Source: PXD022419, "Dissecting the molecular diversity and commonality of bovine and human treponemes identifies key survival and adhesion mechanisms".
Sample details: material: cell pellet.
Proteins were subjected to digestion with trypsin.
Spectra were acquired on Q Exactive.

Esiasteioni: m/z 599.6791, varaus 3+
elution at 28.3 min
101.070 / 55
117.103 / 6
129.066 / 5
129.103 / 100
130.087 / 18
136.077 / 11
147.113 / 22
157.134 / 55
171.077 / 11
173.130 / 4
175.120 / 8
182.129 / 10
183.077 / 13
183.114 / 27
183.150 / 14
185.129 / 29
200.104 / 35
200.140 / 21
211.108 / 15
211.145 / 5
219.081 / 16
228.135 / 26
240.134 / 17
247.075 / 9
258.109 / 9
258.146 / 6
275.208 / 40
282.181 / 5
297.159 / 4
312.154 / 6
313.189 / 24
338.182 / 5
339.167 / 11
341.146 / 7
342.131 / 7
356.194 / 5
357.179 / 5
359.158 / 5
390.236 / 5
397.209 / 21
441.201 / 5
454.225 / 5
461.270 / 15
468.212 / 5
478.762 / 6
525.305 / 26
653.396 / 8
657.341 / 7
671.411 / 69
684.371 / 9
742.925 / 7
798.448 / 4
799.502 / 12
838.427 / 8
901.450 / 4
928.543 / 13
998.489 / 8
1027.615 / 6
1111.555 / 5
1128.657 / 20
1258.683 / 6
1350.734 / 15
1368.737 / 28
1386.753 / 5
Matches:
#1 LAQVQETVEKPIADKK: 0.99
PTMs: none
Elemental formula: C79H137N21O26
Calculated mass: 1796.0044 Da
Mass error: +6.2 ppm
Matched intensity: 63%
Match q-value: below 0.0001
Order not shown by the fragments: L1-A2, V4-E6, P11-I12
Matched peaks:
m/z 101.070: imm(Q)
m/z 129.103: y1-H2O
m/z 130.087: y1-NH3
m/z 147.113: y1
m/z 157.134: a2
m/z 185.129: b2
m/z 275.208: y2
m/z 282.181: int(PIA)
m/z 313.189: b3
m/z 339.167: int(VQE-H2O)
m/z 341.146: int(QET-H2O)
m/z 356.194: int(QVQ)
m/z 357.179: int(VQE)
m/z 359.158: int(QET)
m/z 390.236: y3
m/z 397.209: int(PIAD)
m/z 461.270: y4
m/z 525.305: int(PIADK)
m/z 653.396: y6-H2O
m/z 671.411: y6
m/z 684.371: y12-H2O^2
m/z 742.925: y13^2
m/z 798.448: y14-NH3^2
m/z 799.502: y7
m/z 928.543: y8
m/z 1027.615: y9
m/z 1128.657: y10
m/z 1368.737: y12-NH3